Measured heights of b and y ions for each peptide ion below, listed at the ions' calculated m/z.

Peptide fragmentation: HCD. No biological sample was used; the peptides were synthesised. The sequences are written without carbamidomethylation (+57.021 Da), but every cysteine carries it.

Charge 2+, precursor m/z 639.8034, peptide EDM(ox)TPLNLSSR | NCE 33
- peak 175.12 / 27 = y1+
- peak 245.08 / 3 = b2+
- peak 262.15 / 4 = y2+
- peak 349.18 / 14 = y3+
- peak 392.11 / 9 = b3+
- peak 393.73 / 8 = y7++
- peak 444.25 / 2 = y8++
- peak 462.27 / 10 = y4+
- peak 493.16 / 1 = b4+
- peak 576.31 / 21 = y5+
- peak 689.39 / 11 = y6+
- peak 786.45 / 100 = y7+
- peak 887.49 / 18 = y8+
- peak 1034.53 / 1 = y9+

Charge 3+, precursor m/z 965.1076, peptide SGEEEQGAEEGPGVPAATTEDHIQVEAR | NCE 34
- peak 175.12 / 19 = y1+
- peak 246.16 / 19 = y2+
- peak 274.10 / 12 = b3+
- peak 532.19 / 12 = b5+
- peak 602.33 / 19 = y5+
- peak 685.34 / 9 = y12++
- peak 715.41 / 16 = y6+
- peak 769.38 / 55 = y14++
- peak 852.47 / 34 = y7+
- peak 895.96 / 10 = y17++
- peak 1197.59 / 14 = y10+
- peak 1298.63 / 17 = y11+
- peak 1369.67 / 16 = y12+
- peak 1537.76 / 100 = y14+

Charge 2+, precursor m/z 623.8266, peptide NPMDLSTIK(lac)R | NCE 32
- peak 175.12 / 47 = y1+
- peak 212.10 / 19 = b2+
- peak 343.14 / 16 = b3+
- peak 375.24 / 23 = y2+
- peak 458.17 / 15 = b4+
- peak 488.32 / 16 = y3+
- peak 518.28 / 3 = y8++
- peak 566.81 / 12 = y9++
- peak 589.37 / 36 = y4+
- peak 676.40 / 90 = y5+
- peak 789.48 / 50 = y6+
- peak 904.51 / 100 = y7+
- peak 1035.55 / 27 = y8+
- peak 1132.60 / 8 = y9+

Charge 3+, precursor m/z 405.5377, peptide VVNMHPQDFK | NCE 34
- peak 147.11 / 96 = y1+
- peak 199.14 / 9 = b2+
- peak 294.18 / 88 = y2+
- peak 313.19 / 5 = b3+
- peak 409.21 / 23 = y3+
- peak 537.27 / 8 = y4+
- peak 634.32 / 100 = y5+
- peak 771.38 / 7 = y6+
- peak 1016.46 / 5 = y8+

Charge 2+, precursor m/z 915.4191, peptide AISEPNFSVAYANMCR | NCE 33
- peak 175.12 / 14 = y1+
- peak 185.13 / 40 = b2+
- peak 272.16 / 19 = b3+
- peak 335.15 / 7 = y2+
- peak 401.20 / 2 = b4+
- peak 466.19 / 7 = y3+
- peak 580.23 / 18 = y4+
- peak 651.27 / 30 = y5+
- peak 715.32 / 6 = y12++
- peak 814.33 / 44 = y6+
- peak 885.37 / 92 = y7+
- peak 984.44 / 35 = y8+
- peak 1071.47 / 74 = y9+
- peak 1218.54 / 33 = y10+
- peak 1332.58 / 21 = y11+
- peak 1429.64 / 100 = y12+
- peak 1558.68 / 2 = y13+
- peak 1645.71 / 11 = y14+

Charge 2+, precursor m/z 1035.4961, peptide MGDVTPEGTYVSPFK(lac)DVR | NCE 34
- peak 175.12 / 79 = y1+
- peak 274.19 / 46 = y2+
- peak 304.10 / 60 = b3+
- peak 389.21 / 9 = y3+
- peak 833.45 / 30 = y6+
- peak 920.48 / 66 = y7+
- peak 1019.55 / 35 = y8+
- peak 1182.62 / 61 = y9+
- peak 1283.66 / 12 = y10+
- peak 1340.68 / 34 = y11+
- peak 1566.78 / 100 = y13+
- peak 1667.83 / 11 = y14+

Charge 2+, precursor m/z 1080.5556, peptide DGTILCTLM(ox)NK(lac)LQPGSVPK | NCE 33
- peak 147.11 / 8 = y1+
- peak 173.06 / 2 = b2+
- peak 244.17 / 69 = y2+
- peak 274.10 / 25 = b3+
- peak 343.23 / 8 = y3+
- peak 387.19 / 12 = b4+
- peak 430.27 / 3 = y4+
- peak 487.29 / 4 = y5+
- peak 500.27 / 6 = b5+
- peak 584.34 / 100 = y6+
- peak 712.40 / 7 = y7+
- peak 761.35 / 2 = b7+
- peak 825.48 / 10 = y8+
- peak 1025.60 / 5 = y9+
- peak 1139.64 / 7 = y10+
- peak 1286.68 / 8 = y11+
- peak 1399.76 / 5 = y12+
- peak 1500.81 / 5 = y13+

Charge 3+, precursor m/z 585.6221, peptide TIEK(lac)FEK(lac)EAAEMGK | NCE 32
- peak 147.11 / 86 = y1+
- peak 204.13 / 100 = y2+
- peak 215.14 / 93 = b2+
- peak 268.13 / 10 = y5++
- peak 335.17 / 51 = y3+
- peak 344.18 / 20 = b3+
- peak 464.22 / 21 = y4+
- peak 468.23 / 38 = y8++
- peak 535.25 / 63 = y5+
- peak 544.30 / 36 = b4+
- peak 575.29 / 21 = b8++
- peak 606.28 / 73 = y10++
- peak 606.29 / 73 = y6+
- peak 610.81 / 7 = b9++
- peak 691.37 / 17 = b5+
- peak 735.33 / 50 = y7+
- peak 776.37 / 6 = b12++
- peak 935.45 / 18 = y8+
- peak 1020.52 / 12 = b7+
- peak 1064.49 / 4 = y9+

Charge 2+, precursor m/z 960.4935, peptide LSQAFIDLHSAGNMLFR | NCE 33
- peak 175.12 / 40 = y1+
- peak 201.12 / 7 = b2+
- peak 322.19 / 6 = y2+
- peak 329.18 / 23 = b3+
- peak 400.22 / 34 = b4+
- peak 435.27 / 5 = y3+
- peak 516.76 / 14 = y9++
- peak 547.29 / 18 = b5+
- peak 566.31 / 5 = y4+
- peak 687.35 / 5 = y12++
- peak 737.38 / 20 = y6+
- peak 760.89 / 12 = y13++
- peak 775.40 / 5 = b7+
- peak 808.41 / 34 = y7+
- peak 895.45 / 95 = y8+
- peak 903.95 / 8 = y16++
- peak 1032.50 / 100 = y9+
- peak 1145.59 / 71 = y10+
- peak 1260.62 / 88 = y11+
- peak 1373.70 / 52 = y12+
- peak 1520.77 / 35 = y13+
- peak 1591.80 / 17 = y14+

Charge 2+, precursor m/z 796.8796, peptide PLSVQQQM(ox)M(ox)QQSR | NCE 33
- peak 175.12 / 22 = y1+
- peak 211.14 / 85 = b2+
- peak 262.15 / 37 = y2+
- peak 298.18 / 100 = b3+
- peak 390.21 / 16 = y3+
- peak 397.24 / 20 = b4+
- peak 518.27 / 20 = y4+
- peak 525.30 / 45 = b5+
- peak 598.76 / 25 = y9++
- peak 665.30 / 17 = y5+
- peak 748.35 / 29 = y12++
- peak 812.34 / 19 = y6+
- peak 1196.51 / 54 = y9+
- peak 1295.58 / 19 = y10+
- peak 1382.62 / 31 = y11+

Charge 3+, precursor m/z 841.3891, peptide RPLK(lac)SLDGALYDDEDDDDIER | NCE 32
- peak 175.12 / 42 = y1+
- peak 254.16 / 6 = b2+
- peak 304.16 / 27 = y2+
- peak 367.25 / 1 = b3+
- peak 417.25 / 7 = y3+
- peak 470.27 / 34 = b8++
- peak 505.79 / 28 = b9++
- peak 532.27 / 14 = y4+
- peak 567.36 / 2 = b4+
- peak 647.30 / 29 = y5+
- peak 654.39 / 3 = b5+
- peak 700.26 / 12 = y11++
- peak 762.33 / 11 = y6+
- peak 767.48 / 3 = b6+
- peak 877.35 / 27 = y7+
- peak 878.35 / 32 = y15++
- peak 882.50 / 9 = b7+
- peak 938.43 / 3 = b16++
- peak 939.53 / 2 = b8+
- peak 978.40 / 5 = y17++
- peak 1006.40 / 17 = y8+
- peak 1010.56 / 100 = b9+
- peak 1053.46 / 7 = b18++
- peak 1078.46 / 4 = y18++
- peak 1121.42 / 27 = y9+
- peak 1123.65 / 65 = b10+
- peak 1236.45 / 63 = y10+
- peak 1399.51 / 32 = y11+
- peak 1401.74 / 1 = b12+

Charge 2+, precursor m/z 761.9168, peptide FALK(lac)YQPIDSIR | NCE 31
- peak 175.12 / 70 = y1+
- peak 219.11 / 50 = b2+
- peak 288.20 / 21 = y2+
- peak 375.24 / 24 = y3+
- peak 490.26 / 21 = y4+
- peak 517.29 / 1 = b8++
- peak 532.31 / 24 = b4+
- peak 603.35 / 6 = y5+
- peak 688.38 / 2 = y11++
- peak 695.38 / 4 = b5+
- peak 700.40 / 99 = y6+
- peak 823.43 / 2 = b6+
- peak 828.46 / 22 = y7+
- peak 920.49 / 1 = b7+
- peak 991.52 / 100 = y8+
- peak 1191.64 / 23 = y9+
- peak 1304.72 / 10 = y10+

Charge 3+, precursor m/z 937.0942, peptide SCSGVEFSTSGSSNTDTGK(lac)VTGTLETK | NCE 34
- peak 147.11 / 13 = y1+
- peak 248.16 / 35 = y2+
- peak 377.20 / 21 = y3+
- peak 392.12 / 6 = b4+
- peak 490.29 / 16 = y4+
- peak 591.33 / 11 = y5+
- peak 648.36 / 33 = y6+
- peak 749.40 / 100 = y7+
- peak 848.47 / 66 = y8+
- peak 927.95 / 16 = y18++
- peak 1048.59 / 15 = y9+
- peak 1105.61 / 34 = y10+
- peak 1206.66 / 18 = y11+
- peak 1321.68 / 16 = y12+
- peak 1422.73 / 7 = y13+

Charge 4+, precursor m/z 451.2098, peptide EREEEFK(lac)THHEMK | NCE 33
- peak 143.58 / 2 = b2++
- peak 147.11 / 76 = y1+
- peak 261.46 / 3 = y6+++
- peak 272.63 / 16 = y4++
- peak 278.15 / 80 = y2+
- peak 286.15 / 28 = b2+
- peak 328.16 / 7 = y7+++
- peak 341.16 / 28 = y5++
- peak 377.19 / 13 = y8+++
- peak 391.68 / 72 = y6++
- peak 407.20 / 20 = y3+
- peak 415.19 / 34 = b3+
- peak 463.22 / 6 = y10+++
- peak 491.74 / 92 = y7++
- peak 544.24 / 100 = b4+
- peak 544.25 / 100 = y4+
- peak 558.26 / 2 = y12+++
- peak 561.26 / 5 = b8++
- peak 565.28 / 52 = y8++
- peak 629.79 / 4 = b9++
- peak 629.80 / 4 = y9++
- peak 673.28 / 73 = b5+
- peak 681.31 / 47 = y5+
- peak 698.32 / 4 = b10++
- peak 782.36 / 61 = y6+
- peak 820.35 / 11 = b6+
- peak 982.48 / 12 = y7+